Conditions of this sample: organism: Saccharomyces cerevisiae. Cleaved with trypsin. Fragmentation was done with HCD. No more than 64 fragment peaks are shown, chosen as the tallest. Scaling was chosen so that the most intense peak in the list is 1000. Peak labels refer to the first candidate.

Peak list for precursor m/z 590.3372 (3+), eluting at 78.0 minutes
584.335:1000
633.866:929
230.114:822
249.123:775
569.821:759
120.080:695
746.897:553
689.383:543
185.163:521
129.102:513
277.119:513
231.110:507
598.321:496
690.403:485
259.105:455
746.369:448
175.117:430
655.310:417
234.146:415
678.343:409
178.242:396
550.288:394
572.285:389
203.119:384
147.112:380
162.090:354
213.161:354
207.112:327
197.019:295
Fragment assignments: 147.11 -> y1 +K | 234.15 -> y2 +S | 550.29 -> y6 | 678.34 -> y7 +Q | 569.82 -> y11^2+ | 633.87 -> y12^2+ +K | 690.40 -> y13^2+ +I | 277.12 -> b2 +EF | 129.10 -> y1-H2O | 259.11 -> b2-H2O | 249.12 -> a2 | 584.34 -> parent-H2O^3+ | 120.08 -> immonium F
Sequence: EFLIKPLHLQGSTASK - 0.99
Mods: none
Formula: C81H133N21O23
Theoretical neutral mass: 1767.9883 Da
Intensity explained: 52%
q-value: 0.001
Neutral mass: 1767.990 Da
Residues the ladder does not order: E1-F2, P6-L9, G11-A14